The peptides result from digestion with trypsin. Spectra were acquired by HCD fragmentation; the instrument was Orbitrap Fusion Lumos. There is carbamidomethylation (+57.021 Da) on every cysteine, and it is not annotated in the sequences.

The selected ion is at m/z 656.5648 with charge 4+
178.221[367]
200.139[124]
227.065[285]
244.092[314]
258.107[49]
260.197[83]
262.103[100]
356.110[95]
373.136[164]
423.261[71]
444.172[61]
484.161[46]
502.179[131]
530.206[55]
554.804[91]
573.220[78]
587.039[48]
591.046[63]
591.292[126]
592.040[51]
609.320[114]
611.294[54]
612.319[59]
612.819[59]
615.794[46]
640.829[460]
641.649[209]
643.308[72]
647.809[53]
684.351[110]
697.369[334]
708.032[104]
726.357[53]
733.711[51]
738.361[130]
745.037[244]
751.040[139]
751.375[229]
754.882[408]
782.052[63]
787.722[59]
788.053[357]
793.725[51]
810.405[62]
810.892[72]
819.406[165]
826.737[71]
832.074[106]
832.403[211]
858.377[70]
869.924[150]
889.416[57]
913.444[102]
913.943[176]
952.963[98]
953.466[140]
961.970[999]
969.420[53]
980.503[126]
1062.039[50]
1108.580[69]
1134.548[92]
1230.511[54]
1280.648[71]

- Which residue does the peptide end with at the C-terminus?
  K (lysine).

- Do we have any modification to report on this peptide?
  Yes, this peptide carries acetylation on the N-terminus and a diglycine remnant of ubiquitin on K16.

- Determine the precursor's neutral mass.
  A neutral mass of 2622.230 Da follows from (m/z − 1.00728) × 4.

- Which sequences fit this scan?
  * [+42.0106]-SDQEAKPSTEDLGDKK[+114.0429]EGEYIK 95%
* [+42.0106]-SDQEAKPSTEDLGDK[+114.0429]KEGEYIK 5%
The fragments leave the site open.

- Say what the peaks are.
  200.139 [internal AK], 227.065 [b2-18], 244.092 [internal DQ], 258.107 [internal QE], 260.197 [y2], 356.110 [b3-17], 373.136 [b3], 423.261 [y3], 444.172 [internal DQEA], 484.161 [b4-18], 502.179 [b4], 530.206 [internal PSTED], 554.804 [y8^2], 573.220 [b5], 609.320 [y5], 612.319 [y9^2], 612.819 [y9^2 isotope], 640.829 [y10^2], 641.649 [y16^3], 684.351 [y17^3], 697.369 [y11^2], 708.032 [y18^3], 738.361 [y6], 751.040 [y19^3], 751.375 [y19^3 isotope], 754.882 [y12^2], 793.725 [y20^3], 810.405 [y13-18^2], 810.892 [y13-17^2], 819.406 [y13^2], 832.074 [y21^3], 832.403 [y21^3 isotope], 869.924 [y14^2], 913.444 [y15^2], 913.943 [y15^2 isotope], 952.963 [y16-18^2], 953.466 [y16-17^2], 961.970 [y16^2], 969.420 [b9-17], 980.503 [y7], 1230.511 [b11], 1280.648 [y10]

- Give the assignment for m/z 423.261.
  The annotation at m/z 423.261 is y3, which stands for the last 3 residues (YIK), charge 1+.

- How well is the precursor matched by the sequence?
  The theoretical value, m/z 656.5647, yields a relative error of +0.2 ppm.